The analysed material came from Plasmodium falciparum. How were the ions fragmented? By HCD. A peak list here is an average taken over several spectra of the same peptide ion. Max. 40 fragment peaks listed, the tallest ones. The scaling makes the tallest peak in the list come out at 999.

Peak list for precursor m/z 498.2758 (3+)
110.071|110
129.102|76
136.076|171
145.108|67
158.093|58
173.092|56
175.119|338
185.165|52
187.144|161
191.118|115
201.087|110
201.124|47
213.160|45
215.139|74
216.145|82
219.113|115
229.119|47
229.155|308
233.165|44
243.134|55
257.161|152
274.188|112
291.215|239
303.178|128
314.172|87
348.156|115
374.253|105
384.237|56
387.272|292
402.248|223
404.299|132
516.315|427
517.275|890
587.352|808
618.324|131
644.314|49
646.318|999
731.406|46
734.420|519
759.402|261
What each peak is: 145.108 tag ion, 158.093 y1-NH3, 173.092 AE-CO internal, 175.119 y1, 185.165 IV-CO internal, 191.118 FA-CO internal, 201.087 AE internal, 213.160 IV internal, 215.139 EL-CO internal, 216.145 b1, 219.113 FA internal, 243.134 EL internal, 257.161 y2-NH3, 274.188 y2, 303.178 b2, 314.172 AEI internal, 348.156 FAE internal, 374.253 a3, 384.237 b3-H2O, 387.272 y3, 402.248 b3, 516.315 y4, 517.275 b4, 587.352 y5, 618.324 a5, 646.318 b5, 731.406 a6, 734.420 y6, 759.402 b6
Sequence: [+144.1021]-ASVDELFAEIVR
Confidence in the match: 0.99
Mods: an iTRAQ 4-plex tag on the N-terminus
Elemental formula: C64[13C]3H109N16[15N]O21
Cleavages seen: 11 of 11
Stretches of unproven order: none